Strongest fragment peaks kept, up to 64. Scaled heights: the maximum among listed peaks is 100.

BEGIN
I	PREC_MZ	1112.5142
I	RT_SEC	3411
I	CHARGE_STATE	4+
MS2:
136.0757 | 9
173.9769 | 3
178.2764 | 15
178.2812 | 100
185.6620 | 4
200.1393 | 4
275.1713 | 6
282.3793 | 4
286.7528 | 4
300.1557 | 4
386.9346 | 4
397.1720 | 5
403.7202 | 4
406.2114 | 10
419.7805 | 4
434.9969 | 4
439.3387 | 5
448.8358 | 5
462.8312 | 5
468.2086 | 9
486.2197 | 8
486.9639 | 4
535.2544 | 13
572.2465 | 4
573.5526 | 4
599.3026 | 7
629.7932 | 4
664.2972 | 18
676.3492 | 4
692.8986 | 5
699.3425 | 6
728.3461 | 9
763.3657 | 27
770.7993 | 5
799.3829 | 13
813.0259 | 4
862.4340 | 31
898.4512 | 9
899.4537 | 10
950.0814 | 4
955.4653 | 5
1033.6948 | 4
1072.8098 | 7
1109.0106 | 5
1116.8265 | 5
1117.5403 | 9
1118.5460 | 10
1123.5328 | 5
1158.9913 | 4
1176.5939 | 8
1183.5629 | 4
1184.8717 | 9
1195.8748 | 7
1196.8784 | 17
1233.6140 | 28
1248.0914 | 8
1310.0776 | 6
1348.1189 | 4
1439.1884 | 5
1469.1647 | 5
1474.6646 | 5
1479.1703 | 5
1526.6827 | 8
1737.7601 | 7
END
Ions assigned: 136.08 (imm. Y), 275.17 (y2), 300.16 (VEA internal), 397.17 (b4-H2O), 406.21 (y3), 468.21 (b5-H2O), 486.22 (b5), 535.25 (y4), 599.30 (b6), 664.30 (y5), 728.35 (b7), 763.37 (y6), 799.38 (b8), 862.43 (y7), 898.45 (b9), 899.45 (b9 isotope), 955.47 (b10), 1117.54 (b21++), 1176.59 (y10), 1233.61 (y11), 1469.16 (b27++), 1474.66 (b14), 1737.76 (y15-NH3)
What it could be:
- EGVEAIEAVGQEFDPNLHQAVMQAEDENYGSNIVVEEMQK, 0.90
PTMs: none
Error: +0.2 ppm
Intensity explained: 44%
Bonds covered: 17 of 39
Source protein: Protein GrpE (grpE, P15874)

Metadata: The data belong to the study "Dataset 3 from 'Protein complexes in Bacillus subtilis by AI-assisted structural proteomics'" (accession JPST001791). Organism of origin: Bacillus subtilis subsp. subtilis str. 168. Conditions of this sample: strain: 168; material: cells, soluble proteome; treatment: in-cell crosslinking with DSSO; extract: crosslinked peptides enriched by cation exchange and size exclusion chromatography. The peptides result from digestion with trypsin. The instrument was Orbitrap Fusion Lumos.